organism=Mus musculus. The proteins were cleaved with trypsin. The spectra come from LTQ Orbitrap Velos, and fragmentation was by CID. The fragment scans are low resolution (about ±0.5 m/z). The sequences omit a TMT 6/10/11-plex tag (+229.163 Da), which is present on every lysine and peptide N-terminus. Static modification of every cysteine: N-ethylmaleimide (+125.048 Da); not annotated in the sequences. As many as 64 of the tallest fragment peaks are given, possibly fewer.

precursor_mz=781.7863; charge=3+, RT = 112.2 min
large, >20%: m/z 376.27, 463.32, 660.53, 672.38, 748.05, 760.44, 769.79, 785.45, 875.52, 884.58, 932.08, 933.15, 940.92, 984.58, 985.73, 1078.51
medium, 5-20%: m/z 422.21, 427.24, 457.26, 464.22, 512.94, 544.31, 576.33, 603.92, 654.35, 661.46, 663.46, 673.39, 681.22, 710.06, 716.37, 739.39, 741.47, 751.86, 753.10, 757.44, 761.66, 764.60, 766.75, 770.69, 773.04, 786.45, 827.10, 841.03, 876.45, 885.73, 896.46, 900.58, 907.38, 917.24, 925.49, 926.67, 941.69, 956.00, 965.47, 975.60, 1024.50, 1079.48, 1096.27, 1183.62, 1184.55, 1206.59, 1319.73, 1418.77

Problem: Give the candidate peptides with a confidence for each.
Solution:
* NLSQLPPVQIVM[Oxidation]DSLSK	firm

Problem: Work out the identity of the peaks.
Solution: {"b15-H2O^2": 932.08, "b16^2": 984.58, "y2": 463.32, "b5": 785.45, "y1": 376.27, "b14^2": 884.58, "b8": 1078.51, "b15^2": 940.92, "b14-H2O^2": 875.52, "b10^2": 660.53, "b4": 672.38, "y5-H2O": 760.44, "y3": 576.33, "b11^2": 710.06, "b16-H2O^2": 975.60, "y6": 925.49, "b5 isotope": 786.45, "y4": 663.46, "y2 isotope": 464.22, "b13^2": 841.03, "y7": 1024.50, "b8 isotope": 1079.48, "y6 isotope": 926.67, "y7^2": 512.94, "b4 isotope": 673.39, "a5": 757.44, "b10": 1319.73, "b4-H2O": 654.35, "y14^2": 900.58, "y6-H2O": 907.38, "b2": 457.26, "b9^2": 603.92, "b9": 1206.59, "b11": 1418.77, "b3": 544.31}

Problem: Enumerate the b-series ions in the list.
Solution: b2, b3, b4, b5, b8, b9, b10, b11, b13, b14, b15 and b16.